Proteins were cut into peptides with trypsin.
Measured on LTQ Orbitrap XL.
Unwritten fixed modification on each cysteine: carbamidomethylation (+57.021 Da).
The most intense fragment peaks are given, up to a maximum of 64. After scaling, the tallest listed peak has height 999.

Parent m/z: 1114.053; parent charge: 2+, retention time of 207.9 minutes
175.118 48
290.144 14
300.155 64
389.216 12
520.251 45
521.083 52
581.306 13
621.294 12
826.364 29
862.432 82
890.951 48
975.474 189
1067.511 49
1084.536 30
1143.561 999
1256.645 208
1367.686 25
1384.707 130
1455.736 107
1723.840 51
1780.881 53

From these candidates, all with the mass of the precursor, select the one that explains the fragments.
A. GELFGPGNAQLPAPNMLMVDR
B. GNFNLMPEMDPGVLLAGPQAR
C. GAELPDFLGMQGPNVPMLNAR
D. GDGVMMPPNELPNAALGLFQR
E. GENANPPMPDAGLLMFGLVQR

A.

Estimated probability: 0.99
What each peak is: 175.118 [y1 +R], 290.144 [y2 +D], 389.216 [y3 +V], 520.251 [y4 +M], 975.474 [y8], 1143.561 [y10 +PA], 1256.645 [y11 +L], 1384.707 [y12 +Q], 1455.736 [y13 +A], 1723.840 [y16 +PGN], 862.432 [y16 2+], 1780.881 [y17 +G], 890.951 [y17 2+], 300.155 [b3 +GEL], 1084.536 [b11], 1367.686 [y12-NH3], 826.364 [b9-NH3], 1067.511 [b11-NH3], 581.306 [int PGNAQL]